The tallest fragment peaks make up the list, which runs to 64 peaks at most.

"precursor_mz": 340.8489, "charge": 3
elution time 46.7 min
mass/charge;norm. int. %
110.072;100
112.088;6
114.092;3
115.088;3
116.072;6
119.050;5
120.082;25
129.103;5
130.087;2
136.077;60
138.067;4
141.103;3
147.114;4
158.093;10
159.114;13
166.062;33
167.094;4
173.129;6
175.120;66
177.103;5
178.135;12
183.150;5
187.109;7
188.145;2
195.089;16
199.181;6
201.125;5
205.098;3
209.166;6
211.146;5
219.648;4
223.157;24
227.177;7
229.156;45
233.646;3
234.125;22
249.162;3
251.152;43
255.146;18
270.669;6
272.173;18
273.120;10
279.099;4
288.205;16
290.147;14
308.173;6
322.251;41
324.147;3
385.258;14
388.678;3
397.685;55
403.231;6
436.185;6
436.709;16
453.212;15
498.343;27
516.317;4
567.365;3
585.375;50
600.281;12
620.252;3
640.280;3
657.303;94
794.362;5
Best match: ILHGFYDR, very high
PTMs: none; Calculated mass: 1019.5189 Da; Precursor mass error: +5.9 ppm; Backbone bonds with an ion: 6 of 7; Precursor neutral mass: 1019.525 Da; Residues whose order the peaks leave open: none
Ion assignments: y1 at 175.120; y2 at 290.147; y3 at 453.212; y4 at 600.281; y5 at 657.303; y6 at 794.362; y6^2 at 397.685; b2 at 227.177; y1-NH3 at 158.093; y2-NH3 at 273.120; y3-NH3 at 436.185; y5-NH3 at 640.280; y6-H2O^2 at 388.678; b2-H2O at 209.166; a2 at 199.181; int(HG-CO) at 167.094; int(GF-CO) at 177.103; int(HG) at 195.089; int(GF) at 205.098; int(LH-CO) at 223.157; int(LH) at 251.152; int(YD) at 279.099; int(LHG) at 308.173; immonium H at 110.072; immonium R-NH3 at 112.088; immonium F at 120.082; immonium Y at 136.077

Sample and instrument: The sample comes from Candida albicans. Conditions of this sample: material: isolated mitochondria; extract: FASP trypsin digest. Digestion enzyme: trypsin. Precursors were fragmented using HCD; instrument: LTQ Orbitrap Elite.